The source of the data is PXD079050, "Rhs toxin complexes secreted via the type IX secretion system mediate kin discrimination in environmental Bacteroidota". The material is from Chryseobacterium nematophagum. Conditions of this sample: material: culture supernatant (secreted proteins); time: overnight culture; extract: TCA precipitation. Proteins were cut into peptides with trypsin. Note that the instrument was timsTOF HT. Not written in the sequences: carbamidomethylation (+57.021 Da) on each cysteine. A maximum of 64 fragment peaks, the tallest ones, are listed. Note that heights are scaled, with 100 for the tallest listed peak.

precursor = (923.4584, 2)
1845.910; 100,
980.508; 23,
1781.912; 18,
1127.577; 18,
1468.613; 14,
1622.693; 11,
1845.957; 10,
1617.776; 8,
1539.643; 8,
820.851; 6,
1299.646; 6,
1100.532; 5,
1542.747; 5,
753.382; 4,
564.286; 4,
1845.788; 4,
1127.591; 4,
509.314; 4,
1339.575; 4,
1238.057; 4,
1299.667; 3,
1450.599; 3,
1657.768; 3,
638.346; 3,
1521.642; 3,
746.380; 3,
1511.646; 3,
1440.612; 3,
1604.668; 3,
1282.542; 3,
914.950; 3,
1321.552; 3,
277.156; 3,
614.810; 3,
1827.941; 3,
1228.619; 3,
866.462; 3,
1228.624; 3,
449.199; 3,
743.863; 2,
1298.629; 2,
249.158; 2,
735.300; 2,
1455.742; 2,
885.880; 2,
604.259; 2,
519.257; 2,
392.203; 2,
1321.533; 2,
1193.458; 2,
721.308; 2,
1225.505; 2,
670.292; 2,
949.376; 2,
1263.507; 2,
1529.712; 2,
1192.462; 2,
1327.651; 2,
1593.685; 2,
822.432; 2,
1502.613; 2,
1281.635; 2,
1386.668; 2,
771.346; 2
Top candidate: NLYQNIYDKETM[+15.9949]IGK
Certainty: high
Theoretical neutral mass: 1844.8979 Da; Precursor mass error: +2.4 ppm; Share of listed intensity explained: 33%; Measured neutral mass: 1844.902 Da; Residues whose order the peaks leave open: N1-Y3, N5-I6, Y7-D8, K9-E10, T11-M12, I13-K15
Peak assignments:
1845.910; 100 (precursor),
980.508; 23 (unassigned),
1781.912; 18 (unassigned),
1127.577; 18 (unassigned),
1468.613; 14 (unassigned),
1622.693; 11 (unassigned),
1845.957; 10 (unassigned),
1617.776; 8 (unassigned),
1539.643; 8 (unassigned),
820.851; 6 (unassigned),
1299.646; 6 (unassigned),
1100.532; 5 (y9),
1542.747; 5 (unassigned),
753.382; 4 (unassigned),
564.286; 4 (unassigned),
1845.788; 4 (unassigned),
1127.591; 4 (unassigned),
509.314; 4 (unassigned),
1339.575; 4 (unassigned),
1238.057; 4 (unassigned),
1299.667; 3 (unassigned),
1450.599; 3 (unassigned),
1657.768; 3 (unassigned),
638.346; 3 (unassigned),
1521.642; 3 (unassigned),
746.380; 3 (b6),
1511.646; 3 (unassigned),
1440.612; 3 (unassigned),
1604.668; 3 (unassigned),
1282.542; 3 (unassigned),
914.950; 3 (precursor-NH3²⁺),
1321.552; 3 (unassigned),
277.156; 3 (unassigned),
614.810; 3 (unassigned),
1827.941; 3 (unassigned),
1228.619; 3 (unassigned),
866.462; 3 (unassigned),
1228.624; 3 (unassigned),
449.199; 3 (unassigned),
743.863; 2 (unassigned),
1298.629; 2 (unassigned),
249.158; 2 (unassigned),
735.300; 2 (unassigned),
1455.742; 2 (y12),
885.880; 2 (unassigned),
604.259; 2 (unassigned),
519.257; 2 (b4),
392.203; 2 (unassigned),
1321.533; 2 (unassigned),
1193.458; 2 (unassigned),
721.308; 2 (unassigned),
1225.505; 2 (unassigned),
670.292; 2 (unassigned),
949.376; 2 (unassigned),
1263.507; 2 (unassigned),
1529.712; 2 (b12),
1192.462; 2 (unassigned),
1327.651; 2 (y11),
1593.685; 2 (unassigned),
822.432; 2 (y7),
1502.613; 2 (unassigned),
1281.635; 2 (b10),
1386.668; 2 (unassigned),
771.346; 2 (unassigned)